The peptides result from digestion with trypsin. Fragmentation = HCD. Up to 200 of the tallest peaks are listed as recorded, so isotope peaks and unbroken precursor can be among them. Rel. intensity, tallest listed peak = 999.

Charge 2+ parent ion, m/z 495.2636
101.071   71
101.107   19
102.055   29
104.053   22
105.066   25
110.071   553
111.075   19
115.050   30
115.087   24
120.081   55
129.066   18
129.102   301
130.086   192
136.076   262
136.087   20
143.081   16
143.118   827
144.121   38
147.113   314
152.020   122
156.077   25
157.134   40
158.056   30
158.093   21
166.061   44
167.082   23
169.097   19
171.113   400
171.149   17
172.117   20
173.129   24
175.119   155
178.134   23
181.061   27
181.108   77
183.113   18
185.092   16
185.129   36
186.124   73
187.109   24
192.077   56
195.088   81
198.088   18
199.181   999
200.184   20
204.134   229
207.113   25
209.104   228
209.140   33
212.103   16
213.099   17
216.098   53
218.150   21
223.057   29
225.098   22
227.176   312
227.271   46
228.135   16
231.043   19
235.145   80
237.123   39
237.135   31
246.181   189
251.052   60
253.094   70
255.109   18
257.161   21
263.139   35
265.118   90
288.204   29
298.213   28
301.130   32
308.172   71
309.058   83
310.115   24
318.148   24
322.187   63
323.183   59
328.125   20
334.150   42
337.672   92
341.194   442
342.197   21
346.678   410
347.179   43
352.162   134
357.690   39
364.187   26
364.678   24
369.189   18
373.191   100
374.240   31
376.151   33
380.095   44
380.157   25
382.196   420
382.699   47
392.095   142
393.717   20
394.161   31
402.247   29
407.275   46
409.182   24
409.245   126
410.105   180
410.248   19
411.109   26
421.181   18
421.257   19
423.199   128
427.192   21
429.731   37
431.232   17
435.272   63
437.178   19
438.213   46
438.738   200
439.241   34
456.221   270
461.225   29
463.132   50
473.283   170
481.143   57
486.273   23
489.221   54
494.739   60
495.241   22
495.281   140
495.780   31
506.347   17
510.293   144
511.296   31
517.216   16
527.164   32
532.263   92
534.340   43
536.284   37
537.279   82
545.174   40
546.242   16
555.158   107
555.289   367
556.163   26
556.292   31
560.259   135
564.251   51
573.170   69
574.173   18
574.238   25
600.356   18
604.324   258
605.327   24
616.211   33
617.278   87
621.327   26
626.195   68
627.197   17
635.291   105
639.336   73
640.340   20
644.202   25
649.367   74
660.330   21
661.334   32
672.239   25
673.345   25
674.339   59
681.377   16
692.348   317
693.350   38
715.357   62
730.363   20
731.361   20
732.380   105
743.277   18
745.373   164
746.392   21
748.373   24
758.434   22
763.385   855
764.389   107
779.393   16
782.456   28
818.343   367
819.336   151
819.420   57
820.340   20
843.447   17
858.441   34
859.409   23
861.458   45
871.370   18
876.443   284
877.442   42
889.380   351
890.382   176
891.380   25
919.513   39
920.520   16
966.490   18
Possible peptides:
1. LGSQMANIR 0.90
Modifications: none; Precursor error: +0.3 ppm; Share of listed intensity explained: 15%; Bonds covered: 8 of 8; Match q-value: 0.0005
Identified fragments: 101.071 = imm. Q | 104.053 = imm. M | 143.118 = a2 | 144.121 = a2 13C | 158.093 = y1-NH3 | 171.113 = b2 | 172.117 = b2 13C | 175.119 = y1 | 288.204 = y2 | 402.247 = y3 | 473.283 = y4 | 604.324 = y5 | 605.327 = y5 13C | 715.357 = y6-NH3 | 732.380 = y6 | 819.420 = y7 | 859.409 = y8-NH3 | 876.443 = y8 | 877.442 = y8 13C